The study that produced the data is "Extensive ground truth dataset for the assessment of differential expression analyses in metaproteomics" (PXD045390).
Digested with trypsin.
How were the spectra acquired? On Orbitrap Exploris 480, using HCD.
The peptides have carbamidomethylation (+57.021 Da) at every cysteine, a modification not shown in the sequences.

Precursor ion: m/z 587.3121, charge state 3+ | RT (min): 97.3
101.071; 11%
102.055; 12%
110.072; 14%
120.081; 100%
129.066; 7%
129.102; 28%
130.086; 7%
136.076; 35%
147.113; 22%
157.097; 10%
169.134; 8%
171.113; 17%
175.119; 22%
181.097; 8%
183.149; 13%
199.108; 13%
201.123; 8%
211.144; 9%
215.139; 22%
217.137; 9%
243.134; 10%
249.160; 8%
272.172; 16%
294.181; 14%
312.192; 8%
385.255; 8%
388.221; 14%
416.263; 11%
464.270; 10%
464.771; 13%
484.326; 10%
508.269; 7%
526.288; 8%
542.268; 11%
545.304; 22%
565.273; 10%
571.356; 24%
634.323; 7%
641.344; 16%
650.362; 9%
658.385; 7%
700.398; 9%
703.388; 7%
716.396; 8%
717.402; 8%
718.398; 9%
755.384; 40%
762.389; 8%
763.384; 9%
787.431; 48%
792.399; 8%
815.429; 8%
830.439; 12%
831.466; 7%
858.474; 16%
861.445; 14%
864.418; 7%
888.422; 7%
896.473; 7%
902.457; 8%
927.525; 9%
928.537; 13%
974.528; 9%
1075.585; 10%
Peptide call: HFLSGVNFASESVIPR, 99%
Precursor mass error: +5.2 ppm
Matched intensity: 41%
Cleavages seen: 12 of 15
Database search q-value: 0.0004
Precursor neutral mass: 1758.914 Da
Order not fixed by the main ion series: H1-S4
Identified fragments:
- 102.06: E immonium
- 110.07: H immonium
- 120.08: F immonium
- 175.12: y(1)
- 243.13: b(4)²⁺
- 272.17: y(2)
- 385.26: y(3)
- 484.33: y(4)
- 542.27: b(5)
- 571.36: y(5)
- 641.34: b(6)
- 700.40: y(6)
- 755.38: b(7)
- 787.43: y(7)
- 858.47: y(8)
- 902.46: b(8)
Apparently also in the isolation window: EITTVVADTGDIEAVAR (3+, m/z 587.30): y(4) 416.26, y(5) 545.30, y(6) 658.39, y(8) 830.44